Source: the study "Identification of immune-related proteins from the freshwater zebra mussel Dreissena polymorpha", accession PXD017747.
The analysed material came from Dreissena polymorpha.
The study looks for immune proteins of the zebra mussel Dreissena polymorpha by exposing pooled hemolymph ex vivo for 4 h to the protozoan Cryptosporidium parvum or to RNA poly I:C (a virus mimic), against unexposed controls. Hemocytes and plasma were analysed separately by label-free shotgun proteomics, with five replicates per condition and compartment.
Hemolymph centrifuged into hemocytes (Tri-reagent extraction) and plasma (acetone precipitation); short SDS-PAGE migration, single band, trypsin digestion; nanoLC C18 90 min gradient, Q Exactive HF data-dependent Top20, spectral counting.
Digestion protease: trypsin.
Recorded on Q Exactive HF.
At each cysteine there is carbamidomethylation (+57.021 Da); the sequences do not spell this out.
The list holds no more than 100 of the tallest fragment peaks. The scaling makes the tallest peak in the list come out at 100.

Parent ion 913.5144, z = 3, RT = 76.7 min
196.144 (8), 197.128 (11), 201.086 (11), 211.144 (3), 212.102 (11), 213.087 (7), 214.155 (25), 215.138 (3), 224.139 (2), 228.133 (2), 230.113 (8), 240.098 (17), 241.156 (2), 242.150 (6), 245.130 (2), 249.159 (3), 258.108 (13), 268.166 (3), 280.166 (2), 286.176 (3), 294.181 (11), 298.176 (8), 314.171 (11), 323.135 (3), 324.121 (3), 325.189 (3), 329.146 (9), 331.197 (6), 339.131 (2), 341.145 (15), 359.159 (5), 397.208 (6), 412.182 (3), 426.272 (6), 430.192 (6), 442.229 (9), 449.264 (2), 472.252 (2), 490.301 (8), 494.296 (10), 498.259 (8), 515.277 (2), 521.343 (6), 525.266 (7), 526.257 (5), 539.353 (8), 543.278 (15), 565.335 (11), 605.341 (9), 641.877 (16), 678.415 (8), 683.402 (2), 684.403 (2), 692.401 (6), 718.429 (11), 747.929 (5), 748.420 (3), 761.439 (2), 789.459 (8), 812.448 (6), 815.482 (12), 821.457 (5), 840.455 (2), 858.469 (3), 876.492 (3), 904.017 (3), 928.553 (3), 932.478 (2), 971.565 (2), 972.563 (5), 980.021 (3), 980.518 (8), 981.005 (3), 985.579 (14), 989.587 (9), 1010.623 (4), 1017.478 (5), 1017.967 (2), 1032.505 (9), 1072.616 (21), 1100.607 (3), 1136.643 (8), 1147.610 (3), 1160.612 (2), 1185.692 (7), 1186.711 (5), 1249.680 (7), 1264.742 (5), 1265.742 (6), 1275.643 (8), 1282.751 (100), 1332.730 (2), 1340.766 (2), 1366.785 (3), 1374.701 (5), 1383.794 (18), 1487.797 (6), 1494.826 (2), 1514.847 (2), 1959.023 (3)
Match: QIPSIKLPNFILVDKGQNENPFVK (probable, 90%)
Chemical formula: C127H204N32O35
Monoisotopic mass: 2737.5167 Da
Mass error: +1.7 ppm
Intensity explained: 13%
Bond coverage: 10 of 23
Organism: Dreissena polymorpha
Precursor neutral mass: 2737.521 Da
Order not fixed by the main ion series: Q1-I2, P3-I5, K6-L7, P8-I11, G16-N20, F22-K24
Peak identities:
197.13	y3(2+)
214.16	a2
224.14	b2-H2O
242.15	b2
490.30	y4
980.02	y17(2+)
1032.51	y9
1100.61	y19(2+)
1160.61	y10
1275.64	y11
1374.70	y12
1487.80	y13
1959.02	y17
Probable co-eluting peptide: LAEQTPLSGLHIASLFK (2+, m/z 913.01): y2 294.18, b3 314.17, b4 442.23, y4 494.30, b5 543.28, y5 565.34, y6 678.42, y7 815.48, y9 985.58, y10 1072.62, b11 1147.61, y11 1185.69, y12 1282.75, y13 1383.79